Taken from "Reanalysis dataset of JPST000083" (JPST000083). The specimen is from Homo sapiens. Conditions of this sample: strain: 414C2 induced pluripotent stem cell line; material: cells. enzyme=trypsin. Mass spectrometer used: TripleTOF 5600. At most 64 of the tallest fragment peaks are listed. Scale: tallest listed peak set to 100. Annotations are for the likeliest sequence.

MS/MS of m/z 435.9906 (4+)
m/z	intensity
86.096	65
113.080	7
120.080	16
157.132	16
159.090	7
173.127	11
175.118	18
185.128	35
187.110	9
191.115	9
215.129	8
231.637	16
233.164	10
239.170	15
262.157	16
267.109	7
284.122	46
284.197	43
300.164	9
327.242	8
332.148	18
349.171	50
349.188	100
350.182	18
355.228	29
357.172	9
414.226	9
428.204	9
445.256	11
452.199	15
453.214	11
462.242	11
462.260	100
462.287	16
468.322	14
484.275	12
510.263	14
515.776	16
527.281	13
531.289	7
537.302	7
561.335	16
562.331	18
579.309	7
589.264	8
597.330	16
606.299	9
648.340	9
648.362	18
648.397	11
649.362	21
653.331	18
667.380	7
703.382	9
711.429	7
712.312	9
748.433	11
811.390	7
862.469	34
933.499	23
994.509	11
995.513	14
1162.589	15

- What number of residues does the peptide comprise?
  It contains 17 residues.

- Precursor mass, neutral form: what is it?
  It comes to 1739.933 Da, via (m/z − 1.00728) × 4.

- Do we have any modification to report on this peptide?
  No modifications to list.

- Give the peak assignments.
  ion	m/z
y4	462.260
y3	349.188
imm(L/I)	86.096
int. PAD	284.122
b3	284.197
b2	185.128
y8	862.469
b4	355.228
y9	933.499
y6	648.362
y1	175.118
y4++	231.637
a2	157.132
y10++	515.776
y5	561.335
b12-H2O	1162.589
b10 isotope	995.513
b5	468.322
b10	994.509

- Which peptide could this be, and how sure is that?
  AIVAIENPADVSVISSR 0.99

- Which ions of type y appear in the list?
  y1, y3, y4, y5, y6, y8, y9 and y10.

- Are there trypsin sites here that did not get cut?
  No.